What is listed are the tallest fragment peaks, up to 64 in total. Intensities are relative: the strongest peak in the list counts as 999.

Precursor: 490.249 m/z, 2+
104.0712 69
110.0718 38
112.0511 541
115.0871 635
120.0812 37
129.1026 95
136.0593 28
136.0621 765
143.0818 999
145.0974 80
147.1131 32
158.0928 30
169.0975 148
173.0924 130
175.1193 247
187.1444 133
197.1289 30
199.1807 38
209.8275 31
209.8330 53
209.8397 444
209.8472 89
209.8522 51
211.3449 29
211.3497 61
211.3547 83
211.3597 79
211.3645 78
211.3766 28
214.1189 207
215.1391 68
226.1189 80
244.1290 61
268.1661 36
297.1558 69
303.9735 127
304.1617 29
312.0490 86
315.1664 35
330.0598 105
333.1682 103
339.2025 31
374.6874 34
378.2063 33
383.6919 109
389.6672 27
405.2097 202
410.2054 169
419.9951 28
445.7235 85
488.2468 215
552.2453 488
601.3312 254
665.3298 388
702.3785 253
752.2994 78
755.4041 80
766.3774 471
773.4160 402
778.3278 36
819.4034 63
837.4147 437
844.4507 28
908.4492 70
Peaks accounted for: 175.1193 [y1 +R]; 304.1617 [y2 +E]; 405.2097 [y3 +T]; 552.2453 [y4 +M[+15.9949]]; 665.3298 [y5 +L]; 333.1682 [y5²⁺]; 766.3774 [y6 +T]; 383.6919 [y6²⁺]; 837.4147 [y7 +A]; 908.4492 [y8 +A]; 143.0818 [b2 +AA]; 214.1189 [b3 +A]; 315.1664 [b4 +T]; 158.0928 [y1-NH3]; 488.2468 [y4-CH4SO]; 601.3312 [y5-CH4SO]; 702.3785 [y6-CH4SO]; 374.6874 [y6-H2O²⁺]; 773.4160 [y7-CH4SO]; 819.4034 [y7-H2O]; 410.2054 [y7-H2O²⁺]; 844.4507 [y8-CH4SO]; 445.7235 [y8-H2O²⁺]; 297.1558 [b4-H2O]; 115.0871 [a2]; 145.0974 [internal AT-CO]; 173.0924 [internal AT]; 187.1444 [internal TL-CO]; 197.1289 [internal TL-H2O]; 215.1391 [internal TL]; 226.1189 [internal AAT-H2O]; 244.1290 [internal AAT]
Putative peptide: AAATLM[+15.9949]TER
Conf.: confident
Mods: oxidation on M6
Chemical formula: C39H70N12O15S
Theoretical neutral mass: 978.4804 Da
Explained intensity: 65%
Backbone bonds with an ion: 8 of 8
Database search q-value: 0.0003
Protein's organism: Mus musculus
Measured neutral mass: 978.483 Da
Residues the ladder does not order: none

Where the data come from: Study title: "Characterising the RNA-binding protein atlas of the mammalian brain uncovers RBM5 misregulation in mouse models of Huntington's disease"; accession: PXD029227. Source organism: Mus musculus. The study develops brain-pCLAP, a UV cross-linking and oligo(dT) pull-down workflow that identifies RNA-binding proteins and their RNA-binding regions in mouse brain. In these runs, one hemisphere of each wild-type mouse brain was UV cross-linked and the other was left un-cross-linked as background control. Four mice were used. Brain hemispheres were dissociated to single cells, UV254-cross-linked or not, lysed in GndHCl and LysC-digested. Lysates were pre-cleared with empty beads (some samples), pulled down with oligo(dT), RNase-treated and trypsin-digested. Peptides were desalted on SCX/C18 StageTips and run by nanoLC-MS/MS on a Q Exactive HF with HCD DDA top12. The sample: material: brain hemisphere dissociated cells; genotype: wild type (R6/2 littermate); treatment: UV cross-linked (254 nm); extract: oligo(dT) pull-down of RNA-bound peptides; method: Q Exactive HF, C18 nanoLC, DDA. Proteins were proteolysed with trypsin. The fragmentation method was HCD.